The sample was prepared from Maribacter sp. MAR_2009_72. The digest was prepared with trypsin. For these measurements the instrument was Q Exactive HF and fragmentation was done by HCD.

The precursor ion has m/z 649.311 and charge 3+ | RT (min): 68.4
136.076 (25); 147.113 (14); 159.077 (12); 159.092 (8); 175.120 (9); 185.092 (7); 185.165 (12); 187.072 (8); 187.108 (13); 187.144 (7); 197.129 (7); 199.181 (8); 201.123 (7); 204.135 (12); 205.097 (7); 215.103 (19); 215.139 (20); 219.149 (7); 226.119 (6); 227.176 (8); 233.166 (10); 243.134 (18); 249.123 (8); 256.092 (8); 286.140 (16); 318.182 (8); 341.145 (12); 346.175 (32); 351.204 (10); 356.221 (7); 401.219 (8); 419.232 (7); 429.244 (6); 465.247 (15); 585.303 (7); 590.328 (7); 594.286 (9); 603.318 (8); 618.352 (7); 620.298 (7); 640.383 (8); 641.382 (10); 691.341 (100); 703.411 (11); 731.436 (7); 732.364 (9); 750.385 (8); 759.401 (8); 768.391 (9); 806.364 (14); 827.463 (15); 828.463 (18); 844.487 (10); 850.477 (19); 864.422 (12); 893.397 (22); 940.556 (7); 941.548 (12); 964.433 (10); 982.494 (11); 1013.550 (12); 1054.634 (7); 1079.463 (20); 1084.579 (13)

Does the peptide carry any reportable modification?
Modifications to report: none.

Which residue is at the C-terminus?
That is lysine (K).

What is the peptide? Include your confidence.
FGITTTFVDASDPENFGK
ID confidence: high, 99%
Close rivals: none

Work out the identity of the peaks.
- 147.113: y1
- 159.077: internal-AS
- 187.072: internal-DA
- 187.108: y2-NH3
- 187.144: internal-IT-CO
- 197.129: internal-IT-H2O
- 204.135: y2
- 205.097: b2
- 215.103: internal-VD
- 215.139: internal-IT
- 249.123: internal-TF
- 286.140: internal-VDA
- 318.182: b3
- 341.145: internal-PEN
- 346.175: y6^2
- 351.204: y3
- 401.219: b4-H2O
- 419.232: b4
- 465.247: y4
- 594.286: y5
- 603.318: b6-H2O
- 691.341: y6
- 750.385: b7-H2O
- 768.391: b7
- 806.364: y7
- 893.397: y8
- 964.433: y9
- 982.494: b9
- 1079.463: y10

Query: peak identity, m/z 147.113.
mz=147.113; ion=y1; description=the last residue (K), charge 1+

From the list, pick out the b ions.
b2, b3, b4, b7 and b9.